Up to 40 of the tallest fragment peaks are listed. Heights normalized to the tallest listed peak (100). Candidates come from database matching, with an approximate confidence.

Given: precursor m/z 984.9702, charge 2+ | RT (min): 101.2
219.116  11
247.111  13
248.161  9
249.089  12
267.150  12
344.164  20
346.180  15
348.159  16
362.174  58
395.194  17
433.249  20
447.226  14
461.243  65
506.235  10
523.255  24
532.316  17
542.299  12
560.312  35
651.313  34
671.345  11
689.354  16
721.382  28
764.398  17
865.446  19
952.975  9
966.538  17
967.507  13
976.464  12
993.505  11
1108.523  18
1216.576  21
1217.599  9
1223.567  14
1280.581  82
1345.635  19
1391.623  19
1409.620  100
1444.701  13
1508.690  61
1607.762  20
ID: LTM[Oxidation]VVEGDDQTLQQM[Oxidation]TK
Confidence in the match: secure, 99%
Formula: C80H137N21O32S2 | Intensity explained: 86% | Cleavages seen: 13 of 16 | Observed mass: 1967.926 Da | Order not fixed by the main ion series: L1-M3, T16-K17
Labelled peaks:
248.161,y2
395.194,y3
523.255,y4
651.313,y5
764.398,y6
865.446,y7
993.505,y8
1108.523,y9
1223.567,y10
1280.581,y11
1409.620,y12
1508.690,y13
1607.762,y14
362.174,b3
461.243,b4
560.312,b5
689.354,b6
1216.576,y11-CH4SO
1391.623,y12-H2O
1444.701,y13-CH4SO
344.164,b3-H2O
542.299,b5-H2O
671.345,b6-H2O
433.249,a4
532.316,a5
219.116,internal M[Oxidation]V-CO
247.111,internal M[Oxidation]V
249.089,internal TM[Oxidation]
346.180,internal M[Oxidation]VV
348.159,internal TM[Oxidation]V
447.226,internal TM[Oxidation]VV

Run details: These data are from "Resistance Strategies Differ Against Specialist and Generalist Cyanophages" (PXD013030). Recorded for this sample: organism: Synechococcus; treatment: cyanophage infection. Enzyme used for proteolysis: trypsin. The peptide ions were fragmented by HCD; the mass spectrometer was Q Exactive.